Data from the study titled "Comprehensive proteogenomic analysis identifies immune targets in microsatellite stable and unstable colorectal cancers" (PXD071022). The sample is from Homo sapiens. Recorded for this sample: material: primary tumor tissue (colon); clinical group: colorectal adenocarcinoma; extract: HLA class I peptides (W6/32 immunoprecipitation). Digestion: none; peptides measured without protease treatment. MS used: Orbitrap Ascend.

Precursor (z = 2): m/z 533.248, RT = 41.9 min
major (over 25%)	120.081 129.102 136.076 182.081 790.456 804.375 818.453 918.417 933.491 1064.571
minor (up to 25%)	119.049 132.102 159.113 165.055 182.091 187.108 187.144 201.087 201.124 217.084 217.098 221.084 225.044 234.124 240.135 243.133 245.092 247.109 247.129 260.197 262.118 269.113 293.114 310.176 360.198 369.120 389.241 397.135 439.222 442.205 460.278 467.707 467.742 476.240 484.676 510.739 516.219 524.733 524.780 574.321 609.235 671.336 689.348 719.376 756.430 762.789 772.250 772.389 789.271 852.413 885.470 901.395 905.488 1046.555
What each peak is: y1 = 132.10; y2 = 260.20; y3 = 389.24; y4 = 460.28; y5 = 574.32; y6 = 689.35; y7 = 804.38; y8 = 918.42; b2 = 262.12; y6-H2O = 671.34; y8-NH3 = 901.40; b2-NH3 = 245.09; b7-NH3 = 789.27; a2 = 234.12; precursor-NH3++ = 524.73; F immonium = 120.08
Candidate: FNDDNAEKL
Match confidence: 0.99
Next best: none found
Elemental formula: C45H68N12O18 | Monoisotopic mass: 1064.4775 Da | Share of listed intensity explained: 30% | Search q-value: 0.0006 | Taxon: Homo sapiens | Precursor neutral mass: 1064.481 Da | Residues whose order the peaks leave open: none